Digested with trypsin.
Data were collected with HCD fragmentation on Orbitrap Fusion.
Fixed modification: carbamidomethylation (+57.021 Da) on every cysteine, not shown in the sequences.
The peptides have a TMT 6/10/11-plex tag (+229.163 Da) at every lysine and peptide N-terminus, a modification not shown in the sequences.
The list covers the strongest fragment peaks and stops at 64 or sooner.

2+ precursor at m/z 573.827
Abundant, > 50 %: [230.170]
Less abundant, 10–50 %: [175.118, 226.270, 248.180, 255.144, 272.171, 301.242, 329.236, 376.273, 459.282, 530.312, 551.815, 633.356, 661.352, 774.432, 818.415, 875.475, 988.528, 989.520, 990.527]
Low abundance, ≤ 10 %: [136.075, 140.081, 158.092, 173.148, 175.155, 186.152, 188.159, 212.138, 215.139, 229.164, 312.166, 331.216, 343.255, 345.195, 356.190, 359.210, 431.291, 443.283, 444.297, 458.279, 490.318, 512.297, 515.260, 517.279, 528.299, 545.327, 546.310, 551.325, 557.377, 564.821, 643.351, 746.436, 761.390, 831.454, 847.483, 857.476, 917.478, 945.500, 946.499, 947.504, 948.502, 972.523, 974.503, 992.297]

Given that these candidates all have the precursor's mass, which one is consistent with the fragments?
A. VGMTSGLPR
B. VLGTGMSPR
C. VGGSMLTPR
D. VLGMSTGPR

VGGSMLTPR, option C.

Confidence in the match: 0.99
Assignments: 175.118 [y1] | 272.171 [y2] | 761.390 [y7] | 818.415 [y8] | 329.236 [b1] | 443.283 [b3] | 530.312 [b4] | 661.352 [b5] | 774.432 [b6] | 875.475 [b7] | 972.523 [b8] | 158.092 [y1-NH3] | 255.144 [y2-NH3] | 356.190 [y3-NH3] | 512.297 [b4-H2O] | 643.351 [b5-H2O] | 857.476 [b7-H2O] | 301.242 [a1] | 633.356 [a5] | 746.436 [a6] | 847.483 [a7] | 564.821 [parent-H2O^2] | 230.170 [intact tag]